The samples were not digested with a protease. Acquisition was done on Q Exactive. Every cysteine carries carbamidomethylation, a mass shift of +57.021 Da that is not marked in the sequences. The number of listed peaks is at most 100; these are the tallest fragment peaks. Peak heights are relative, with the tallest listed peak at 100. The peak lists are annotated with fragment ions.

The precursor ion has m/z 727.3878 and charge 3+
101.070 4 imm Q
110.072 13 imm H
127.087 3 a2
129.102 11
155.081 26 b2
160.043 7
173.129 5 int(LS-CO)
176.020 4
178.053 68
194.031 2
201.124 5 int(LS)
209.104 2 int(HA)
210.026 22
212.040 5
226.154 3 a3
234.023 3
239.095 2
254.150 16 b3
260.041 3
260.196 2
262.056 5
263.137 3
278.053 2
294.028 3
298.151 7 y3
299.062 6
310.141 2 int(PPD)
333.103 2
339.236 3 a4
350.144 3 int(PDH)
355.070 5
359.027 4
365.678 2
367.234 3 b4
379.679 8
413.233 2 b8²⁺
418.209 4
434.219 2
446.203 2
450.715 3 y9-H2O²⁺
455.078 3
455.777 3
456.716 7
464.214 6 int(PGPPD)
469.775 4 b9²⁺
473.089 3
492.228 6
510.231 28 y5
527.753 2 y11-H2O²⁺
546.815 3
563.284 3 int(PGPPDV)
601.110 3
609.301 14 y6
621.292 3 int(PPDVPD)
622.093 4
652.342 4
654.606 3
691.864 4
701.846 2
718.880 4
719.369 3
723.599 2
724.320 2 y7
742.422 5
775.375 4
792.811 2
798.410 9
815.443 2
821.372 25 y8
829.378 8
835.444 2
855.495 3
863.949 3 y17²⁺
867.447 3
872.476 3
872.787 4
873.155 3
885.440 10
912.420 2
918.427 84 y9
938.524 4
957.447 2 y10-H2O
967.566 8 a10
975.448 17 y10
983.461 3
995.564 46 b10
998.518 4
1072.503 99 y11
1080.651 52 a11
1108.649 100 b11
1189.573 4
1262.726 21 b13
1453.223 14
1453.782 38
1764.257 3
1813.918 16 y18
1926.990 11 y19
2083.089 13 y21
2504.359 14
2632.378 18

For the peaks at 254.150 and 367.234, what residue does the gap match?
The step is 113.084; leucine or isoleucine (L/I) has residue mass 113.084 and matches it.

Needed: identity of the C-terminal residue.
Alanine, A.

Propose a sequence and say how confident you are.
PGVLSSRQLGLPGPPDVPDHAA
Confidence: very strong, 99%

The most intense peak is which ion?
At m/z 1108.649 the ion is b11, which denotes the first 11 residues (PGVLSSRQLGL), charge 1+.